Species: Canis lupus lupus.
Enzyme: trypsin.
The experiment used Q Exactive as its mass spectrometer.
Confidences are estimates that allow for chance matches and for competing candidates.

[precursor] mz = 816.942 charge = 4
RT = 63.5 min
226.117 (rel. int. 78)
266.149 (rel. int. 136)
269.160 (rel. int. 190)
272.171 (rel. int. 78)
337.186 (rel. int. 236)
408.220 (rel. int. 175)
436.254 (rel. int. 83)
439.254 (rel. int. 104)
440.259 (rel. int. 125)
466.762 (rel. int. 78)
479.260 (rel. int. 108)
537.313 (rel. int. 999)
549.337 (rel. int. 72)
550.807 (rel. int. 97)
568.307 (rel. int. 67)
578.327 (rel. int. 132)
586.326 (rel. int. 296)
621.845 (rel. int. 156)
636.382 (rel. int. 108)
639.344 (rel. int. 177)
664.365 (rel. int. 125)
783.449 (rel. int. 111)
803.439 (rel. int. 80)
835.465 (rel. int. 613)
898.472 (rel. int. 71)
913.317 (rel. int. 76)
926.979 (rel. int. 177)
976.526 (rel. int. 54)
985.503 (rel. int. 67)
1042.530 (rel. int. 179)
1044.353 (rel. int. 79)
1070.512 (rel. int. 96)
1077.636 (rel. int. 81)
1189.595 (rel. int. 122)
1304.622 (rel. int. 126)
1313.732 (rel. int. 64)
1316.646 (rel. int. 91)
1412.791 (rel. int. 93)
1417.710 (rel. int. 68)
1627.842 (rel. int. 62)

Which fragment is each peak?
226.117  internal PGA
266.149  internal PPA
269.160  y5^2+
272.171  y2
337.186  internal PPAA
408.220  internal PPAAA
436.254  internal PGAPL
439.254  internal PLLD
440.259  y4
479.260  b6-H2O
537.313  y5
549.337  internal PGAPLL
568.307  b7
586.326  internal PLLDF
636.382  y6
639.344  b8
783.449  y7
835.465  b10
898.472  y8
926.979  y18^2+
985.503  y9
1042.530  y10
1189.595  y11
1304.622  y12
1412.791  b17
1417.710  y13
1627.842  y15

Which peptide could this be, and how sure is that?
PAAGLSAAPVPPAAAAVPGAPLLDFGSDFVPPAPR
Confidence: 0.99

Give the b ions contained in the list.
b7, b8, b10 and b17.

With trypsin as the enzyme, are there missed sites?
Zero.

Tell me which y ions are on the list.
y2, y4, y5, y6, y7, y8, y9, y10, y11, y12, y13, y15 and y18.

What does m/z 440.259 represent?
The peak at m/z 440.259 is y4: the last 4 residues (PAPR), charge 1+.